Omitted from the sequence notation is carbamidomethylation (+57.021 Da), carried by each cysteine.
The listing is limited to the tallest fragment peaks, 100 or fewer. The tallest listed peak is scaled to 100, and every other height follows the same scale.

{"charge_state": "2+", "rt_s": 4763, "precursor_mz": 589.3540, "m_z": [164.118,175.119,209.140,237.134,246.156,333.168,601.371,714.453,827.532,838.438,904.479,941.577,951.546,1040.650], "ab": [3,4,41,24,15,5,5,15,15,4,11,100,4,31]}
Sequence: HVNLLLIEAR (50%) or HVNLLLLEAR (50%)
Measured neutral mass: 1176.693 Da
Peak labels (first sequence): 175.119 = y1, 209.140 = a2, 237.134 = b2, 246.156 = y2, 333.168 = b3-H2O, 601.371 = y5, 714.453 = y6, 827.532 = y7, 941.577 = y8, 1040.650 = y9

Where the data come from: The sample originates from Homo sapiens. Experimental condition: strain: HepG2; material: cell lysate; extract: anti-Flag pull-down; time: 24 h after adenovirus. The enzyme used for digestion was trypsin. The instrument in this experiment was Orbitrap Fusion; ions were fragmented by HCD.